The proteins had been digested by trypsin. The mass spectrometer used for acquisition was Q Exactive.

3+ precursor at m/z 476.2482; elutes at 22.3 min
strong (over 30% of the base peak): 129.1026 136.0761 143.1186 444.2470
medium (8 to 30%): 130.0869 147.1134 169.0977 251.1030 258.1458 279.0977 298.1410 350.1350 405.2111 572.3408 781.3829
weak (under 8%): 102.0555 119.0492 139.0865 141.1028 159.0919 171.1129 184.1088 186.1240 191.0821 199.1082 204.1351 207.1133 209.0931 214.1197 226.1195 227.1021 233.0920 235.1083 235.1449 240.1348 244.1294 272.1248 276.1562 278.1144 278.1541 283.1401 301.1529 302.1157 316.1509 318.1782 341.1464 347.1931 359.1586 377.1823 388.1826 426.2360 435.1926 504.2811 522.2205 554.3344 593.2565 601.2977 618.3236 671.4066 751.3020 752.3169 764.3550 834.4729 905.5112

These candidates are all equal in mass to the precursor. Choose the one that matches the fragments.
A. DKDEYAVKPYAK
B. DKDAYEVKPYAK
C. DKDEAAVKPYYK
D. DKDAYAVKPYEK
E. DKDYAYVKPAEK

DKDYAYVKPAEK, option E.

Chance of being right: 99%
Annotated peaks: {"147.1134": "y1", "276.1562": "y2", "347.1931": "y3", "444.2470": "y4", "572.3408": "y5", "671.4066": "y6", "834.4729": "y7", "905.5112": "y8", "244.1294": "b2", "359.1586": "b3", "522.2205": "b4", "593.2565": "b5", "129.1026": "y1-H2O", "130.0869": "y1-NH3", "258.1458": "y2-H2O", "426.2360": "y4-H2O", "554.3344": "y5-H2O", "226.1195": "b2-H2O", "227.1021": "b2-NH3", "341.1464": "b3-H2O", "298.1410": "int(PAE)", "350.1350": "int(DYA)", "102.0555": "imm(E)", "136.0761": "imm(Y)"}